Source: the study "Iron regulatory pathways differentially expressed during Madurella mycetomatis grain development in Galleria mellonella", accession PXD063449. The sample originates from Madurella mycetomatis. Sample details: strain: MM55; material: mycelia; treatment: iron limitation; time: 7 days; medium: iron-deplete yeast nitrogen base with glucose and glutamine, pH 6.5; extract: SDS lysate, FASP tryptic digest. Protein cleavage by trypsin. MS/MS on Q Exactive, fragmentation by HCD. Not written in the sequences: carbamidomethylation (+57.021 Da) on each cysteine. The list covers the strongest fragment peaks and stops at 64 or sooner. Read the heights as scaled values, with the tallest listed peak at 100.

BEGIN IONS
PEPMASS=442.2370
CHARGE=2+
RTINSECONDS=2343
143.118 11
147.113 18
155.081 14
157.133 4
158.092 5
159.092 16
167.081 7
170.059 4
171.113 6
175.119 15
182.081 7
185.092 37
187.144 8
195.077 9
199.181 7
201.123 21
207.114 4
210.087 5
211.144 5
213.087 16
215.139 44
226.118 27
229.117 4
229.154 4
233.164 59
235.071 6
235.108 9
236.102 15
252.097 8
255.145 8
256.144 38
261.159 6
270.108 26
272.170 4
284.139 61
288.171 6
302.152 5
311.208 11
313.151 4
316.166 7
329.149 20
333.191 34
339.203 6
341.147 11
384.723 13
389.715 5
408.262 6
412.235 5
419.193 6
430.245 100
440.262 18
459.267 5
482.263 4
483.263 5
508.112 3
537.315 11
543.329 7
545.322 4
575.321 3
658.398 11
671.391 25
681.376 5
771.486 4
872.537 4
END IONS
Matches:
1) DPGAIPWK [almost certain]
Elemental formula: C42H62N10O11
Calculated mass: 882.4600 Da
Mass error: -0.6 ppm
Bond coverage: 7 of 7
Protein match: Glyceraldehyde-3-phosphate dehydrogenase (MMYC01_202119, G0Z838)
Location: 80-87
Taxon: Madurella mycetomatis
Order taken from the database: none
Explained peaks:
147.113 y(1)
333.191 y(2)
430.245 y(3)
543.329 y(4)
272.170 y(4) 2+
671.391 y(6)
384.723 y(7) 2+
213.087 b(2)
270.108 b(3)
341.147 b(4)
316.166 y(2)-NH3
412.235 y(3)-H2O
195.077 b(2)-H2O
252.097 b(3)-H2O
185.092 a(2)
313.151 a(4)
226.118 int. PGA
339.203 int. PGAI
159.092 imm(W)